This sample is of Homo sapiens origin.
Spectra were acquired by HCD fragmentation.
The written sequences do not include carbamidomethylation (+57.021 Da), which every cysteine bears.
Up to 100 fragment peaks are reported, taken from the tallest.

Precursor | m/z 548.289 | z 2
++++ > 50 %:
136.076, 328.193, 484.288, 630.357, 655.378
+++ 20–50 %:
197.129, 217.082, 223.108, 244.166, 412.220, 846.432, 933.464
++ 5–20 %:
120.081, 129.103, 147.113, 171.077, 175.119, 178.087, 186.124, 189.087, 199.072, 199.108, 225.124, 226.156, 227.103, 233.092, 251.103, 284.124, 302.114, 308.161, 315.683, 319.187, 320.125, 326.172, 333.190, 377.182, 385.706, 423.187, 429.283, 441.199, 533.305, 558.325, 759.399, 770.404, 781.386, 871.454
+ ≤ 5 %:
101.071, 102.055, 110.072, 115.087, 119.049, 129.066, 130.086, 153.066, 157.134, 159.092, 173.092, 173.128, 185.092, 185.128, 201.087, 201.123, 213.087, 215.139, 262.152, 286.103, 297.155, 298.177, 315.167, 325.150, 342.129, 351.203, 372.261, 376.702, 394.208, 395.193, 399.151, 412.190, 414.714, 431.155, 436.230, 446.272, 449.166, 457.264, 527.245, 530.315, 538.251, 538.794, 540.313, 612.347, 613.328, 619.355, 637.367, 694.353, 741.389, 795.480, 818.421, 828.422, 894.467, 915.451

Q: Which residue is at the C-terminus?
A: Lysine (K)

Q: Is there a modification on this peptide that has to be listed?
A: Yes. Present: cyclisation to pyroglutamate on the N-terminus.

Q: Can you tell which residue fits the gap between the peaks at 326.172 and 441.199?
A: The interval measures 115.027 and matches aspartate (D), residue mass 115.027.

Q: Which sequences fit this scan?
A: (-17.03)-QITDPEGKPK
Probability: 99%
Other candidates: n/a

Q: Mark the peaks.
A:
m/z 101.07: Q immonium
m/z 102.06: E immonium
m/z 129.10: y1-H2O
m/z 130.09: y1-NH3
m/z 147.11: y1
m/z 197.13: a2
m/z 225.12: b2
m/z 226.16: y2-H2O
m/z 244.17: y2
m/z 284.12: int(PEG)
m/z 297.16: int(EGK-H2O)
m/z 298.18: a3
m/z 308.16: b3-H2O
m/z 315.17: int(EGK)
m/z 319.19: y6-H2O 2+
m/z 326.17: b3
m/z 328.19: y6 2+
m/z 342.13: int(DPE)
m/z 372.26: y3
m/z 376.70: y7-H2O 2+
m/z 385.71: y7 2+
m/z 399.15: int(DPEG)
m/z 412.22: int(PEGK)
m/z 423.19: b4-H2O
m/z 429.28: y4
m/z 436.23: y8 2+
m/z 441.20: b4
m/z 538.25: b5
m/z 540.31: y5-H2O
m/z 558.33: y5
m/z 637.37: y6-H2O
m/z 655.38: y6
m/z 770.40: y7
m/z 871.45: y8
Likely interfering peptide: YSSEPSLASR/2 at m/z 548.77, with y1 175.12, b2 251.10, y2 262.15, y3 333.19, y4 446.27, y5 533.31, y6 630.36, y7 759.40, y8 846.43, y9 933.46